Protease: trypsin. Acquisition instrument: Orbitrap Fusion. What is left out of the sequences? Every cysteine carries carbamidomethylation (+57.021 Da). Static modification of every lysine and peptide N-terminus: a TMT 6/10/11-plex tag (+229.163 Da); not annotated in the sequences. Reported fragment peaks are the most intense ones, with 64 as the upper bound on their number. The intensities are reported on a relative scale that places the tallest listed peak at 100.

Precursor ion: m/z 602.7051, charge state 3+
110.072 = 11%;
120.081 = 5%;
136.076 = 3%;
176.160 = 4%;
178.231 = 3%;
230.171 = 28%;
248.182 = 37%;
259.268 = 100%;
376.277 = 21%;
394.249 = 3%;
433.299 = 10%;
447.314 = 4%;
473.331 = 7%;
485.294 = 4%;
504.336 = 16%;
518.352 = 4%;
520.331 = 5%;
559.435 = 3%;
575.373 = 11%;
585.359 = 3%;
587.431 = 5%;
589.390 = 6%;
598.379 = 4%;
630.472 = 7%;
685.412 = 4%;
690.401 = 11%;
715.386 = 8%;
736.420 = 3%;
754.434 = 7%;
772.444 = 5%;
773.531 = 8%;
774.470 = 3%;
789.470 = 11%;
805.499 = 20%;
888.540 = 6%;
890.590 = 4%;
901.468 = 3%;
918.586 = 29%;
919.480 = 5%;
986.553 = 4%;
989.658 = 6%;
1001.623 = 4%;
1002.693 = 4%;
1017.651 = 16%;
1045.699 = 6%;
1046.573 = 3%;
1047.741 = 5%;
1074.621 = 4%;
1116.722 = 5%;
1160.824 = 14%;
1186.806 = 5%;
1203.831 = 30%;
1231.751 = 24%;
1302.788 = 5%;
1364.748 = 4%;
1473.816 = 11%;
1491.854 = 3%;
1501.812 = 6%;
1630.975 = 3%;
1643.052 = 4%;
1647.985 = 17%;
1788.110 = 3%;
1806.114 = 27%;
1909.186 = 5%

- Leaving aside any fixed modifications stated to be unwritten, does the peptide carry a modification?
  Affirmative: dioxidation on W2.

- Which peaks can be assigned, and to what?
    376.277 y1 +K
  433.299 y2 +G
  504.336 y3 +A
  575.373 y4 +A
  690.401 y5 +D
  789.470 y6 +V
  888.540 y7 +V
  1001.623 y8 +L
  587.431 b1 +K
  805.499 b2 +W[Dioxidation]
  918.586 b3 +L
  1017.651 b4 +V
  1116.722 b5 +V
  1231.751 b6 +D
  1302.788 b7 +A
  772.444 y6-NH3
  394.249 b2-H2O++
  559.435 a1
  890.590 a3
  989.658 a4
  1806.114 prec
  230.171 whole tag

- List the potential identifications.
  KW[Dioxidation]LVVDAAGK
Posterior probability: 0.90
Alternatives: -

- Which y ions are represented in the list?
  y1, y2, y3, y4, y5, y6, y7 and y8.

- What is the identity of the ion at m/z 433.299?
  That peak, m/z 433.299, is y2: the last 2 residues (GK), charge 1+.

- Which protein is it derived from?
  Large ribosomal subunit protein uL13 (rplM, P70974), residues 15 to 24.

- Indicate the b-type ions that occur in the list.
  b1, b2, b3, b4, b5, b6 and b7.